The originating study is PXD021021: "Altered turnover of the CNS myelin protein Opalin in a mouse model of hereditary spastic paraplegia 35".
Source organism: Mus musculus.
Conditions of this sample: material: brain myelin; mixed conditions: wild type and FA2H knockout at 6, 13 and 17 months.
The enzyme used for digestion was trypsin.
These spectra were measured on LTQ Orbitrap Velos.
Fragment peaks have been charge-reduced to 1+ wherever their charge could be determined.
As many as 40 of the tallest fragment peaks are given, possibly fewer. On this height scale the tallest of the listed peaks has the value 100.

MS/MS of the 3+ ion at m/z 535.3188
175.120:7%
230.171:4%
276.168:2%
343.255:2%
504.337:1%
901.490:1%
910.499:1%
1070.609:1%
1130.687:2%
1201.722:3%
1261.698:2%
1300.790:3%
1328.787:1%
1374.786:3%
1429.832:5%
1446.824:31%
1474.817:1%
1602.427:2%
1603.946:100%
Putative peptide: (+229.16)-LAEK(+229.16)TEAVER
How sure: high
Elemental formula: C64[13C]8H124N16[15N]2O22; Mass error: -0.1 ppm; Cleavages seen: 5 of 9; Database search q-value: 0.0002; Protein: Myosin-14 (Myh14, Q6URW6); Location: 1429-1438; Measured neutral mass: 1602.935 Da
Annotation: 175.120: y1, 230.171: tag ion, 343.255: b1, 1130.687: b6, 1201.722: b7, 1261.698: y9, 1300.790: b8, 1429.832: b9, 1603.946: p